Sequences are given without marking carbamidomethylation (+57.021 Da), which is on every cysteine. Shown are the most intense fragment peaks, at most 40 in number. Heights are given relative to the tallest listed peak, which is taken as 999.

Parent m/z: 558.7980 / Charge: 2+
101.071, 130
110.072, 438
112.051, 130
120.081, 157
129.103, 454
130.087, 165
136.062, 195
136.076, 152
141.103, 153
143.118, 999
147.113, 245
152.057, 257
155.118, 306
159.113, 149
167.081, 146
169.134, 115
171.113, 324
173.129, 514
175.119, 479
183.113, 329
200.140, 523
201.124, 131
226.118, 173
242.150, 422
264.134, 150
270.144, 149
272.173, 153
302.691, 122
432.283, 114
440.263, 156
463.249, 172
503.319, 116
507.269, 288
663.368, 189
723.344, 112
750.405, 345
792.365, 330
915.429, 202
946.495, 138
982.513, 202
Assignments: 147.11 y1 | 432.28 y4 | 503.32 y5 | 171.11 b2 | 129.10 y1-H2O | 130.09 y1-NH3 | 143.12 a2 | 101.07 imm(Q)
Peptide call: AVEDAQATALK [90%]
Mass error: -0.7 ppm; Explained intensity: 25%; Cleavages seen: 4 of 10; Protein's organism: Neurospora crassa; Measured neutral mass: 1115.581 Da; Order not shown by the fragments: A1-V2, E3-Q6, T8-L10

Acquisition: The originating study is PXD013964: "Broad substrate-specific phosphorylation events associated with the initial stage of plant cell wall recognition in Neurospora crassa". Material from Neurospora crassa was analysed. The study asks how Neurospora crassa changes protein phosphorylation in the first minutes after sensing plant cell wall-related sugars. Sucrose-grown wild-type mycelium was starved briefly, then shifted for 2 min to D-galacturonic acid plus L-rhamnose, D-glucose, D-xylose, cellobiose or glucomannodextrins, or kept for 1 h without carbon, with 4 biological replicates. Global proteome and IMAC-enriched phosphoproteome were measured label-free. Sample details: strain: FGSC 2489; genotype: wild type; medium: Vogel's salts, pre-grown on 2% sucrose; treatment: glucomannodextrins; dose: 2 mM; time: 2 minute; extract: IMAC phosphopeptide enrichment. The proteins had been digested by trypsin. Mass spectrometer: Q Exactive.